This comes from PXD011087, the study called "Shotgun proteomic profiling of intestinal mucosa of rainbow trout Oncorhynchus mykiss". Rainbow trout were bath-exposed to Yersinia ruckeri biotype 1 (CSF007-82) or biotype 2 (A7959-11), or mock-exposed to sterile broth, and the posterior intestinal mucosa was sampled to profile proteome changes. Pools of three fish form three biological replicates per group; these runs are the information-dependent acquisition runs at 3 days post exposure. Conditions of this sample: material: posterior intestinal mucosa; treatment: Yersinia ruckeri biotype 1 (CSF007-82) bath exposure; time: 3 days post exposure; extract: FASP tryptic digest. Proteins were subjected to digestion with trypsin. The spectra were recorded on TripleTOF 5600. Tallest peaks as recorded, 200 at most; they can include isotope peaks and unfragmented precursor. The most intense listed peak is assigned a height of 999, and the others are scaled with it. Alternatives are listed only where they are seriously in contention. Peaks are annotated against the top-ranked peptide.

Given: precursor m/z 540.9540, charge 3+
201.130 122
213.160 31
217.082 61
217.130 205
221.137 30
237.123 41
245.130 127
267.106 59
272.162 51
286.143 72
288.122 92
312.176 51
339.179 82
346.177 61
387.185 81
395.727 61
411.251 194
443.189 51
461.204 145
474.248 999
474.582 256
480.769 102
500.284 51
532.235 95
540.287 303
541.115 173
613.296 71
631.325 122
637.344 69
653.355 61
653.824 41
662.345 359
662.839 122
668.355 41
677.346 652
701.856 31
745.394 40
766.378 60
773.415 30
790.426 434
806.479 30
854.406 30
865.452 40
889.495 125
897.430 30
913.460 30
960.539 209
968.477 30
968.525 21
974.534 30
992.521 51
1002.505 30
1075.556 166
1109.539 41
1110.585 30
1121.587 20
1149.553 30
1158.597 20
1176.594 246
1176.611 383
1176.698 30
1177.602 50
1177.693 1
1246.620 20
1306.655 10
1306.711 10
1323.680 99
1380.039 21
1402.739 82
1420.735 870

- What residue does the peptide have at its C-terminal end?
  R, arginine.

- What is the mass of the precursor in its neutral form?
  The neutral mass is 1619.840 Da, from (m/z − 1.00728) × 3.

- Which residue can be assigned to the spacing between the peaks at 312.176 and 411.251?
  The gap comes to 99.075. The residue that fits is valine (V), residue mass 99.068.

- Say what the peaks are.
  y2 312.176, y3 411.251, y5 677.346, y5++ 339.179, y6 790.426, y6++ 395.727, y7 889.495, y8 960.539, y8++ 480.769, y9 1075.556, y10 1176.611, y11 1323.680, y11++ 662.345, y12 1420.735, y12+++ 474.248, y6-NH3 773.415, y10-H2O 1158.597, y11-NH3 1306.655, y11-NH3++ 653.824, y12-H2O 1402.739, y12-H2O++ 701.856, internal VI 213.160, internal TD 217.082, internal PF 245.130, internal HE 267.106, internal PFT 346.177, internal TDAV 387.185, internal PFTD 461.204, y12+++ isotope 474.582

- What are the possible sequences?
  SLPFTDAVIHEVHR (99%)